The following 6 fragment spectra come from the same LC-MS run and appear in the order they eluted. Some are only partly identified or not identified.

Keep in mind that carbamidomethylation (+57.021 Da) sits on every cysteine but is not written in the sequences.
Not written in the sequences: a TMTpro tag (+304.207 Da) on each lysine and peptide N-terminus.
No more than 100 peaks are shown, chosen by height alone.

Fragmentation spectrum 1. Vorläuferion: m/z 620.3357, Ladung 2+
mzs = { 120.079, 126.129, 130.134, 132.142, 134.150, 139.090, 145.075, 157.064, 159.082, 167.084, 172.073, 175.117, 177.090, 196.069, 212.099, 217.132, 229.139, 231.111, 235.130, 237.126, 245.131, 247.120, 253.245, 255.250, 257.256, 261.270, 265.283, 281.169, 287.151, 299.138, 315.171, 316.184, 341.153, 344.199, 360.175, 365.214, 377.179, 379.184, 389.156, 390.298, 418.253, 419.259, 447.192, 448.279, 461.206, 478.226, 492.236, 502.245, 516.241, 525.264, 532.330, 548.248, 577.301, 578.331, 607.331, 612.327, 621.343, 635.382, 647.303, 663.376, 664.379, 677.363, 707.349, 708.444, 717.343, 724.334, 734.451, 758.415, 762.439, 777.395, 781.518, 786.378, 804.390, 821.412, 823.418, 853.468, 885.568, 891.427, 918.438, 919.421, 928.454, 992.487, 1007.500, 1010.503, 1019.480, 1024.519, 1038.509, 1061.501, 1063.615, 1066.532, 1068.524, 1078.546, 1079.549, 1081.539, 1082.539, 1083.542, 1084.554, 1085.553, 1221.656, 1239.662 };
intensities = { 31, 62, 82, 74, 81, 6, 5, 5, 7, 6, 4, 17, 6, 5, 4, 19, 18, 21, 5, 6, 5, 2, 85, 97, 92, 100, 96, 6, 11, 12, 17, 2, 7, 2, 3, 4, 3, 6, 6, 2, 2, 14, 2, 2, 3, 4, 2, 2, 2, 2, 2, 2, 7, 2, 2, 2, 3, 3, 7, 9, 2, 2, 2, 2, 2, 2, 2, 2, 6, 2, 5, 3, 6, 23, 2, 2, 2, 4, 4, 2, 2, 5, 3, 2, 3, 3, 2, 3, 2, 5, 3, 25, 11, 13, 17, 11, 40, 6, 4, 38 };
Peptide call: NPFVTSDR
P(correct): 45%
Fragment annotation:
reporter ion	130.134
reporter ion	134.150
reporter ion	132.142
reporter ion	126.129
precursor	1239.662
Imm-F	120.079
y7	821.412
y1	175.117
b1	419.259
b3	663.376
y5	577.301
b4	762.439
y7-NH3	804.390
y4	478.226
a3	635.382
y3	377.179
y4-NH3	461.206
b3 isotope	664.379
y6-NH3	707.349
a4	734.451

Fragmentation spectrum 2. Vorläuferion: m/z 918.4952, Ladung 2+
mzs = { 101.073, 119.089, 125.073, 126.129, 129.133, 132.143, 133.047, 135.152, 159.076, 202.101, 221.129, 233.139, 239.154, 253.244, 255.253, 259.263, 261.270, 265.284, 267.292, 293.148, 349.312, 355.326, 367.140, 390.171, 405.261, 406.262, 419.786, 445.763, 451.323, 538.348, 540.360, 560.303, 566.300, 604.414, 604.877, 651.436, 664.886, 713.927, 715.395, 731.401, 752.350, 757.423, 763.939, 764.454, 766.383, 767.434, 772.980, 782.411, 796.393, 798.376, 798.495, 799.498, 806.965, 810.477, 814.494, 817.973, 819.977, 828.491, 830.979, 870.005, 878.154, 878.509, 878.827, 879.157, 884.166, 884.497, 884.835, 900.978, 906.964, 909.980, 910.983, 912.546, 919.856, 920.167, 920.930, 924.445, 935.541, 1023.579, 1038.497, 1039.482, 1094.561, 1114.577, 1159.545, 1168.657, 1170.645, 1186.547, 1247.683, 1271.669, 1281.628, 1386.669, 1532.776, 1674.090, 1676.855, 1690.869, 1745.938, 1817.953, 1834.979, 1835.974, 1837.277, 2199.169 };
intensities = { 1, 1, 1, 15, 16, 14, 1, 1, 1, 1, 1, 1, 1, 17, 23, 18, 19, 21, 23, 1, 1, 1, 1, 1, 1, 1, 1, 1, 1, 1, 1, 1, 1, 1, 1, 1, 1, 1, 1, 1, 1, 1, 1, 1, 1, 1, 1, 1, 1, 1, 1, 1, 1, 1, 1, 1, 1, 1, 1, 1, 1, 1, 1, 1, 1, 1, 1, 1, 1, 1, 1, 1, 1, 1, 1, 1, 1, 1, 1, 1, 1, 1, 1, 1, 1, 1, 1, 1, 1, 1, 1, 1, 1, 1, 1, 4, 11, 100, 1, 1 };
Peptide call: TCTEQNFISK
P(correct): 60%
Fragment annotation:
precursor	1835.974
reporter ion	129.133
reporter ion	126.129
reporter ion	132.143
precursor-NH3++	909.980
y2	538.348
b6	1038.497
b1	406.262
y1	451.323
y3	651.436
b5	924.445
b4	796.393
b2	566.300
y5	912.546
reporter ion	135.152
y4	798.495
b8-NH3	1281.628
y4 isotope	799.498
y6-NH3	1023.579

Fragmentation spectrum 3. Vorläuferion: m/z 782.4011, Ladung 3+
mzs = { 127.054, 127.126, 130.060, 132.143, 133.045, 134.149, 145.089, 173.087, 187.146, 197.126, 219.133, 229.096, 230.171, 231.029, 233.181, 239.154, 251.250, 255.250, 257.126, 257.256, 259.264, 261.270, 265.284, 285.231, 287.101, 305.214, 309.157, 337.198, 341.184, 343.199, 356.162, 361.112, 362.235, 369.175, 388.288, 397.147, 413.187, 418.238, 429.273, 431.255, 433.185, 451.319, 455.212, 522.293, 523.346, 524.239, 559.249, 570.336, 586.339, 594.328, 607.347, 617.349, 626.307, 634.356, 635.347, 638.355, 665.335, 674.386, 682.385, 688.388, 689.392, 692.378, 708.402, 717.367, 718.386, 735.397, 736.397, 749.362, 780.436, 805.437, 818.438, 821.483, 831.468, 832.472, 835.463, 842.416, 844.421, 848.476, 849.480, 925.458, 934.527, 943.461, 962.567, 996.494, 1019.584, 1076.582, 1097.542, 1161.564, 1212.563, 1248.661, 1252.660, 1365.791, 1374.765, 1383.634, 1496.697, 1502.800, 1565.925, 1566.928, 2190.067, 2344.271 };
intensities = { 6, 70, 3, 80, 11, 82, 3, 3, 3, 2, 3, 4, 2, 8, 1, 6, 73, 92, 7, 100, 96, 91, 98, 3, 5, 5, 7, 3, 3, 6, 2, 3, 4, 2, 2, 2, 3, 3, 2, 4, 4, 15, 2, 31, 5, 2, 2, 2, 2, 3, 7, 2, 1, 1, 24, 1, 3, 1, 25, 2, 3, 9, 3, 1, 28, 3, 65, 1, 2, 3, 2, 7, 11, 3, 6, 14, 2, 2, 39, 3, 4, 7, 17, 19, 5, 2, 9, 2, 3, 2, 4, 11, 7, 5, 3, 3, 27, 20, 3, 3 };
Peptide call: GCITIIGGGDT[-18.0106]ATCCAK
P(correct): 55%
Other candidates: GCITIIGGGDTAT[-18.0106]CCAK 25%
These differ only in where the modification sits.
Fragment annotation, taking the likeliest candidate:
reporter ion	134.149
reporter ion	132.143
reporter ion	127.126
b4	736.397
b5	849.480
b4-H2O	718.386
y3	682.385
b3	635.347
y6-H2O	996.494
b6	962.567
y1	451.319
y4	842.416
b5-H2O	831.468
y7	1097.542
a5	821.483
y5	943.461
b7	1019.584
cleaved tag	305.214
y11	1383.634
b1	362.235
y5-H2O	925.458
y8	1212.563
a4	708.402
b5-H2O isotope	832.472
b10	1248.661

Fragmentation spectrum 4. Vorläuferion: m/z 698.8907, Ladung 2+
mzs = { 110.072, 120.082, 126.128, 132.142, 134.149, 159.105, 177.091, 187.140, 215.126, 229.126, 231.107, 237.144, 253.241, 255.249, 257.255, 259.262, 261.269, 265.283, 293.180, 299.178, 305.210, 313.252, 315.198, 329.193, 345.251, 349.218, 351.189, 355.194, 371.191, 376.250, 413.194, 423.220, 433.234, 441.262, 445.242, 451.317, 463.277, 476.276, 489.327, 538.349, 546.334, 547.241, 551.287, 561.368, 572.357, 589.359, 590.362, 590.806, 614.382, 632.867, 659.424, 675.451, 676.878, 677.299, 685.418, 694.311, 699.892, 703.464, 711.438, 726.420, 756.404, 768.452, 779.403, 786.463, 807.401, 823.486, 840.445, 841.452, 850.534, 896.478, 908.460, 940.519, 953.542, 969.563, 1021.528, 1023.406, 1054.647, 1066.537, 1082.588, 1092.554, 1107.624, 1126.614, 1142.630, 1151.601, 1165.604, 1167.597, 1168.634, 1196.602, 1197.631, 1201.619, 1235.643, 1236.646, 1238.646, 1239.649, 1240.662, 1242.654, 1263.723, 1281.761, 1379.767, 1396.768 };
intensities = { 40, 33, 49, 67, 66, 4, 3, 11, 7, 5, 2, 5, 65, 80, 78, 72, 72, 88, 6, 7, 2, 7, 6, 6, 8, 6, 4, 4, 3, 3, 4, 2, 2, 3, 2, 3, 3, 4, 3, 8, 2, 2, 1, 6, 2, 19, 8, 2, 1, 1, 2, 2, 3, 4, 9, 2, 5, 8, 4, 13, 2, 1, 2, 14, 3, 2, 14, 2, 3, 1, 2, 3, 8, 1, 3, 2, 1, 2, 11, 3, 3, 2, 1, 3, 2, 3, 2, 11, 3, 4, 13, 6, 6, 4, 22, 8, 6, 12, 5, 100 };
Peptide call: AITIFQERD
P(correct): 70%
Fragment annotation:
precursor	1396.768
reporter ion	132.142
reporter ion	134.149
reporter ion	126.128
Imm-F	120.082
b4	703.464
b8	1263.723
y5-NH3	677.299
b5	850.534
y8	1021.528
b1	376.250
b2	489.327
b7	1107.624
y6	807.401
y7	908.460
y4	547.241
y5	694.311

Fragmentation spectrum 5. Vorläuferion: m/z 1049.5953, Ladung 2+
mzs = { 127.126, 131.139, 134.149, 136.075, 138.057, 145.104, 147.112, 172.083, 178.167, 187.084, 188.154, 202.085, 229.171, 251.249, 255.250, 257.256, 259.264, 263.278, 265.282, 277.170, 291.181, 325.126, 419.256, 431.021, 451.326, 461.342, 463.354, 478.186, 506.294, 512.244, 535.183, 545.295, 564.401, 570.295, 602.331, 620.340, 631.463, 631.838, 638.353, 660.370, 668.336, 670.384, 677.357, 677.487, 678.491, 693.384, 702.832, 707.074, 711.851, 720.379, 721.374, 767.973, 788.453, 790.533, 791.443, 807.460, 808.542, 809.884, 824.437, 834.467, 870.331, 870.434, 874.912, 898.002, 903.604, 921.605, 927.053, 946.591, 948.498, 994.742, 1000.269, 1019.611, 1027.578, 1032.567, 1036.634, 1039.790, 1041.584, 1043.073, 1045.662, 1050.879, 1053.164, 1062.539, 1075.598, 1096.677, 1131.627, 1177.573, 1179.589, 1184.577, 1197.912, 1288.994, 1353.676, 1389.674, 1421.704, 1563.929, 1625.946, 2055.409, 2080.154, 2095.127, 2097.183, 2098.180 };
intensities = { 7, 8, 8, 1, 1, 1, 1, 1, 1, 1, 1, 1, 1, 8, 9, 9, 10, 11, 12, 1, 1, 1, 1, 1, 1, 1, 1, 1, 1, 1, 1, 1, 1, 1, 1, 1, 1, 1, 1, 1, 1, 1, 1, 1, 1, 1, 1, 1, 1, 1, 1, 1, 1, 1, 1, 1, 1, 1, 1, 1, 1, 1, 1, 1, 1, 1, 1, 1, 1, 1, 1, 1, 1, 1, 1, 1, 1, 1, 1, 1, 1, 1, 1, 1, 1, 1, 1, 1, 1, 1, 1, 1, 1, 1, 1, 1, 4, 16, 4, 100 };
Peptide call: NSNTLNNDIMLIK
P(correct): 60%
Fragment annotation:
precursor	2098.180
reporter ion	131.139
reporter ion	134.149
reporter ion	127.126
y1	451.326
y5	921.605
y2	564.401
y3	677.487
b4	721.374
y4	808.542
b1	419.256
y6	1036.634
b6	948.498
y3 isotope	678.491
b8	1177.573
y6-NH3	1019.611
b3-H2O	602.331
b3	620.340
b7	1062.539
b5	834.467
b10	1421.704
a4	693.384
y11-NH3++	788.453
b2	506.294

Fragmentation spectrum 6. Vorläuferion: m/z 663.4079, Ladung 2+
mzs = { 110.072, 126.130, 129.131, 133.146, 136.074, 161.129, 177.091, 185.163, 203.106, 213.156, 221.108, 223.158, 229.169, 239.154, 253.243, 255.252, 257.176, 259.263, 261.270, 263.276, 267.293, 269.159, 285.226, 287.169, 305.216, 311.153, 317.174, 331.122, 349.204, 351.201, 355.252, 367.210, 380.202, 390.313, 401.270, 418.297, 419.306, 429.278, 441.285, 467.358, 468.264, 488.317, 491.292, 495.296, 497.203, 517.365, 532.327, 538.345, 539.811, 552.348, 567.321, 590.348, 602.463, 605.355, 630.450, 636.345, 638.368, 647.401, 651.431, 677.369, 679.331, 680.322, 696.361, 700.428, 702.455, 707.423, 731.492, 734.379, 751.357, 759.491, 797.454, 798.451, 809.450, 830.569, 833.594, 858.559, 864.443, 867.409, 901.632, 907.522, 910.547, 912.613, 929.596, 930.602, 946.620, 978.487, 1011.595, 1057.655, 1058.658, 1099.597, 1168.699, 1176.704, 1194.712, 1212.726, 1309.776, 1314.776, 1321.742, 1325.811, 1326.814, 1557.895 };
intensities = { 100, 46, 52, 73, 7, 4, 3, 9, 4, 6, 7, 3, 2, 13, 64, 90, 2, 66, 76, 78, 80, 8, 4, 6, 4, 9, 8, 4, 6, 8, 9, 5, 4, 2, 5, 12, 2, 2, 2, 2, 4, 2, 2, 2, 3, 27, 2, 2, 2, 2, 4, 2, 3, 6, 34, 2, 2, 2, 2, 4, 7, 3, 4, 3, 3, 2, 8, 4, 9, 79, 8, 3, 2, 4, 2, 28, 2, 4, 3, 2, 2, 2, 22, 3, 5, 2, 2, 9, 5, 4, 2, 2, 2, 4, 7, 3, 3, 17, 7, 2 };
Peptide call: LVLEVAQHL
P(correct): 99%
PTMs: only the fixed ones
Mass error: -2.0 ppm
Cleavages seen: 8 of 8
Termini: one end was not made by the enzyme
Fragment annotation:
Imm-H	110.072
b4	759.491
reporter ion	133.146
reporter ion	129.131
reporter ion	126.130
b3	630.450
b5	858.559
b2	517.365
b6	929.596
precursor	1325.811
b1	418.297
b7	1057.655
y2	269.159
a4	731.492
precursor isotope	1326.814
b7 isotope	1058.658
cleaved tag	305.216
y5	567.321
y6	696.361
a5	830.569
b6 isotope	930.602
y7	809.450
b8	1194.712
b8-H2O	1176.704

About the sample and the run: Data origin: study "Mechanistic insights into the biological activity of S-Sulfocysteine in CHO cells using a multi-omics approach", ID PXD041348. This one is from Cricetulus griseus. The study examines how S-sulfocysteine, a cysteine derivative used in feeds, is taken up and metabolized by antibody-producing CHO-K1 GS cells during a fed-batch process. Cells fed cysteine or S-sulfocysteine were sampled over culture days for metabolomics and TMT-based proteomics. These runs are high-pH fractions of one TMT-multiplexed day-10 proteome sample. Recorded for this sample: run type: fraction series; strain: CHO-K1 GS; material: cells; extract: tryptic peptides, high pH reversed-phase fraction; fraction: fraction 3. Enzymatic digestion was performed using trypsin. Acquisition instrument: timsTOF Pro.